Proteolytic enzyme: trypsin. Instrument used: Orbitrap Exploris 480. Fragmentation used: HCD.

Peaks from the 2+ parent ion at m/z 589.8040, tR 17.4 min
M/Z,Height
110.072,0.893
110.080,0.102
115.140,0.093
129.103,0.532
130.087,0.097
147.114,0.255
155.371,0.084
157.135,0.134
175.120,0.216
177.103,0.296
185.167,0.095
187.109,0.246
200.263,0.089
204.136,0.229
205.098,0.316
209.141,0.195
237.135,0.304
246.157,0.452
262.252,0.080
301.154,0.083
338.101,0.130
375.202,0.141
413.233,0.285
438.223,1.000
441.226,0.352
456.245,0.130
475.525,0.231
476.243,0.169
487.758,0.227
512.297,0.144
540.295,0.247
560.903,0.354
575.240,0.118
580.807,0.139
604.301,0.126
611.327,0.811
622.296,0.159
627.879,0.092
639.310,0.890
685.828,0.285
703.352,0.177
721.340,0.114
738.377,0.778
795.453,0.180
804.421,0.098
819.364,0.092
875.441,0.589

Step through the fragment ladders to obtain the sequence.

Precursor at m/z 589.8040 and 2+, hence neutral mass 1177.593 Da.

y series, C-terminal residue first, counted from water plus a proton (19.018):
y1 147.114: +128.096 = K
y2 204.136: +57.022 = G
y4 375.202: +171.066 = tentatively G + N, order unknown
y5 476.243: +101.041 = T
y6 639.310: +163.067 = Y
y7 738.377: +99.067 = V
y8 875.441: +137.064 = H
Difference between MH+ and the last y ion: 303.16 = tentatively F + R, order unknown

The b series goes from the N-terminus, and its starting value is a proton (1.007):
b2 205.098: +204.091 = tentatively F + G, order unknown
b4 441.226: +236.128 = tentatively H + V, order unknown
b5 540.295: +99.069 = V
b6 703.352: +163.057 = Y

The complement of y 875.441 lies 99.07 from b 205.098: V

What the steps support is (204.091 Da)VHVYT(171.066 Da)GK; they leave the rest open.

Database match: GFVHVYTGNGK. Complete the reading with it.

GF accounts for the 204.091 gap (calc. 204.090).
GN accounts for the 171.066 gap (calc. 171.064).
Its calculated mass is 1177.588 Da, and the precursor gives 1177.593.

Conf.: very strong
Labelled peaks:
m/z 147.114: y1 +K
m/z 204.136: y2 +G
m/z 375.202: y4 +GN
m/z 476.243: y5 +T
m/z 639.310: y6 +Y
m/z 738.377: y7 +V
m/z 875.441: y8 +H
m/z 438.223: y8++
m/z 487.758: y9++ +V
m/z 205.098: b2 +GF
m/z 441.226: b4 +VH
m/z 540.295: b5 +V
m/z 703.352: b6 +Y
m/z 129.103: y1-H2O
m/z 130.087: y1-NH3
m/z 187.109: y2-NH3
m/z 301.154: y3-NH3
m/z 721.340: y7-NH3
m/z 177.103: a2
m/z 413.233: a4
m/z 512.297: a5
m/z 580.807: p-H2O++
m/z 209.141: int VH-CO
m/z 237.135: int VH
m/z 110.072: immonium H